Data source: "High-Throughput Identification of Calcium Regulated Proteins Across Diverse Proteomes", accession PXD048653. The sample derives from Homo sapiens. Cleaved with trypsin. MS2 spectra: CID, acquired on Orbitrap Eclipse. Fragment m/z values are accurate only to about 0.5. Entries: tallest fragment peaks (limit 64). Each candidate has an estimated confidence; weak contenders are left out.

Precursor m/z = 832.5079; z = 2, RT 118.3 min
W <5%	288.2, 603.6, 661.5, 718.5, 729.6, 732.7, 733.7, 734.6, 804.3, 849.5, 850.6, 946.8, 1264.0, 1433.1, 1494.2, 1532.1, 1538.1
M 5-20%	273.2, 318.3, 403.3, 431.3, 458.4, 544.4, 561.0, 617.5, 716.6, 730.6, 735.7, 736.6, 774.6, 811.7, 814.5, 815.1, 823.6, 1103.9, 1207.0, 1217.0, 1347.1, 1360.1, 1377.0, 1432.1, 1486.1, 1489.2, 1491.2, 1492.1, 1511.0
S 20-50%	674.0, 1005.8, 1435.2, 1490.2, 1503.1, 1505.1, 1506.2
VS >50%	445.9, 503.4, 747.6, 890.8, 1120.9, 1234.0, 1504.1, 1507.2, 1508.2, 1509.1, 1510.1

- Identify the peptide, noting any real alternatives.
  GLFIIDDK(+304.21)GILR (99%)

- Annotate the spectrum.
  y2 288.2
b3 318.3
b4 431.3
y4 458.4
y6++ 503.4
b5 544.4
y7++ 561.0
y8++ 617.5
y9++ 674.0
y10++ 747.6
b7 774.6
y11++ 804.3
parent-H2O++ 823.6
y5 890.8
y6 1005.8
y7-NH3 1103.9
y7 1120.9
b8 1207.0
y8-NH3 1217.0
y8 1234.0
b9 1264.0
y9 1347.1
b10-NH3 1360.1
b10 1377.0
b11 1490.2
b11 M+1 1491.2
y10 1494.2

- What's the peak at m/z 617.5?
  It is y8++ at m/z 617.5: the last 8 residues (IDDKGILR), charge 2+.

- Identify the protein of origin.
  Peroxiredoxin-1 (PRDX1, Q06830), residues 129 to 140; it is shared, with other genes numbering 1.